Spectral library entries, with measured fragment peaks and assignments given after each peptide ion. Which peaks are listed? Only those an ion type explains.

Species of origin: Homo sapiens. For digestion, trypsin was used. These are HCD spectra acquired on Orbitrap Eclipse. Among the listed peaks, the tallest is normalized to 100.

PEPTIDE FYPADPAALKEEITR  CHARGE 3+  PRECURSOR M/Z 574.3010
120.080 70 imm. F
136.075 91 imm. Y
175.118 44 y(1)
283.143 63 a(2)
470.923 28 y(13)(3+)
564.323 100 y(10)(2+)
621.838 33 y(11)(2+)
647.335 28 y(5)
705.887 46 y(13)(2+)
775.429 32 y(6)
888.512 21 y(7)
1127.646 35 y(10)
P(correct): 99%

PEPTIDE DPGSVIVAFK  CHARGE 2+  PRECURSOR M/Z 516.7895
120.080 98 imm. F
129.102 57 y(1)-H2O
130.086 27 y(1)-NH3
147.113 41 y(1)
185.092 87 a(2)
213.086 23 b(2)
252.099 23 b(3)-H2O
294.182 31 y(2)
365.217 33 y(3)
459.277 50 y(9)(2+)
464.284 49 y(4)
577.373 66 y(5)
676.445 24 y(6)
763.475 41 y(7)
820.493 100 y(8)
P(correct): 99%

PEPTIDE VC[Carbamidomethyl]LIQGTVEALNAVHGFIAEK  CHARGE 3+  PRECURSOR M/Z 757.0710
129.102 8 y(1)-H2O
147.113 10 y(1)
229.118 8 int(VE)
232.111 17 a(2)
242.149 7 int(IQ)
246.126 18 int(C[Carbamidomethyl]L-CO)
258.144 9 y(2)-H2O
260.106 100 b(2)
274.121 16 int(C[Carbamidomethyl]L)
347.193 18 y(3)
373.189 57 b(3)
387.204 13 int(C[Carbamidomethyl]LI)
460.273 9 y(4)
486.274 7 b(4)
664.363 31 y(6)
699.871 9 y(13)(2+)
801.422 43 y(7)
828.445 16 y(16)(2+)
883.466 15 y(8)-NH3
883.957 32 y(17)-NH3(2+)
892.472 12 y(17)(2+)
900.493 18 y(8)
949.007 12 y(18)(2+)
971.527 17 y(9)
1085.571 40 y(10)
1198.653 25 y(11)
1269.690 28 y(12)
1398.735 28 y(13)
1497.809 10 y(14)
1655.881 10 y(16)
P(correct): 99%

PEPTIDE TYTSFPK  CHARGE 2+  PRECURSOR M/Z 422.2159
120.081 52 imm. F
129.102 52 y(1)-H2O
130.086 18 y(1)-NH3
136.076 54 imm. Y
147.113 28 y(1)
226.154 12 y(2)-H2O
237.123 100 a(2)
244.166 81 y(2)
478.268 15 y(4)
579.310 41 y(5)
742.380 14 y(6)
P(correct): 99%

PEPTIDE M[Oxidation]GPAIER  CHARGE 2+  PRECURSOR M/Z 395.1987
175.118 65 y(1)
177.069 43 a(2)
205.064 21 b(2)
293.171 37 y(5)(2+)
304.161 35 y(2)
363.201 100 prec-CH4SO(2+)
386.692 26 prec-NH3(2+)
417.243 52 y(3)
488.284 59 y(4)
585.331 82 y(5)
642.354 65 y(6)
P(correct): 98%